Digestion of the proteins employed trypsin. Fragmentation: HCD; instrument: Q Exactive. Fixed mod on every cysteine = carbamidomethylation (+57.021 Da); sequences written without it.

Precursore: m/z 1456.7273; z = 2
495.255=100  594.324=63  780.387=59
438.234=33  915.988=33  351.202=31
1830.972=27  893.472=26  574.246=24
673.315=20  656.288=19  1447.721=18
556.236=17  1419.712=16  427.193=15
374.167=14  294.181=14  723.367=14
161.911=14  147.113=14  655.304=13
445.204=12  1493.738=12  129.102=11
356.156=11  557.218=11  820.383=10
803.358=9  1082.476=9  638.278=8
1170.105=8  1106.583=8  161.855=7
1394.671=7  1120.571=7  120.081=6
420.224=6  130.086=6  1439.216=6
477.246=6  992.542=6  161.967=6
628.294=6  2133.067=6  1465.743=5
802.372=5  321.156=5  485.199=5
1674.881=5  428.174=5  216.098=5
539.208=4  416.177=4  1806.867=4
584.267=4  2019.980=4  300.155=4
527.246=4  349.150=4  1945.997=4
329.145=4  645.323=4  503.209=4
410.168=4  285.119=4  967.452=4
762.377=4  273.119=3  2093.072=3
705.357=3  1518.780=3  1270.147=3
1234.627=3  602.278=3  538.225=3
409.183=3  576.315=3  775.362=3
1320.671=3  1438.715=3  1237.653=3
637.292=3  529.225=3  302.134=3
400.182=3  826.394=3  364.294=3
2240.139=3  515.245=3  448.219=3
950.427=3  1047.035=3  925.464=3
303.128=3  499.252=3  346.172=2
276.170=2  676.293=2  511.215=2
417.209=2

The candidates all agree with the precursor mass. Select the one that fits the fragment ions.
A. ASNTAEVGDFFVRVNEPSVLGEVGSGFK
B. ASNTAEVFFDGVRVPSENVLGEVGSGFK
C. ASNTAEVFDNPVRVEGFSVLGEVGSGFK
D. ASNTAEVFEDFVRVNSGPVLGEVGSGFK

Choose B, ASNTAEVFFDGVRVPSENVLGEVGSGFK. A count of matched b and y ions gives 28 for A, 38 for B, 26 for C and 26 for D.

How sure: secure
Labelled peaks:
| m/z | ion |
|---|---|
| 495.255 | y5 |
| 594.324 | y6 |
| 780.387 | y8 |
| 438.234 | y4 |
| 915.988 | y18²⁺ |
| 351.202 | y3 |
| 1830.972 | y18 |
| 893.472 | y9 |
| 574.246 | b6 |
| 673.315 | b7 |
| 656.288 | b7-NH3 |
| 1447.721 | p-H2O²⁺ |
| 556.236 | b6-H2O |
| 1419.712 | y14 |
| 427.193 | b5-H2O |
| 374.167 | b4 |
| 294.181 | y2 |
| 723.367 | y7 |
| 147.113 | y1 |
| 655.304 | b7-H2O |
| 445.204 | b5 |
| 1493.738 | b14 |
| 129.102 | y1-H2O |
| 356.156 | b4-H2O |
| 557.218 | b6-NH3 |
| 820.383 | b8 |
| 803.358 | b8-NH3 |
| 1082.476 | b10 |
| 1170.105 | y22²⁺ |
| 1106.583 | y11 |
| 1394.671 | b13 |
| 1120.571 | y21²⁺ |
| 120.081 | imm F |
| 420.224 | y4-H2O |
| 130.086 | y1-NH3 |
| 477.246 | y5-H2O |
| 992.542 | y10 |
| 2133.067 | b20 |
| 1465.743 | a14 |
| 802.372 | b8-H2O |
| 1674.881 | y16 |
| 428.174 | b5-NH3 |
| 216.098 | internal NT |
| 416.177 | internal NTAE |
| 1806.867 | b17 |
| 2019.980 | b19 |
| 300.155 | internal AEV |
| 527.246 | internal PSENV |
| 349.150 | internal GSGF |
| 1945.997 | y19 |
| 645.323 | a7 |
| 410.168 | internal FFD |
| 285.119 | internal SNT-H2O |
| 967.452 | b9 |
| 762.377 | y8-H2O |
| 273.119 | b3 |
| 2093.072 | y20 |
| 705.357 | y7-H2O |
| 1518.780 | y15 |
| 1270.147 | y24²⁺ |
| 1234.627 | y23²⁺ |
| 576.315 | y6-H2O |
| 1320.671 | y25²⁺ |
| 302.134 | internal TAE |
| 2240.139 | y21 |
| 950.427 | b9-NH3 |
| 1047.035 | y20²⁺ |
| 303.128 | internal SNT |
| 346.172 | a4 |
| 276.170 | y2-H2O |
| 417.209 | a5 |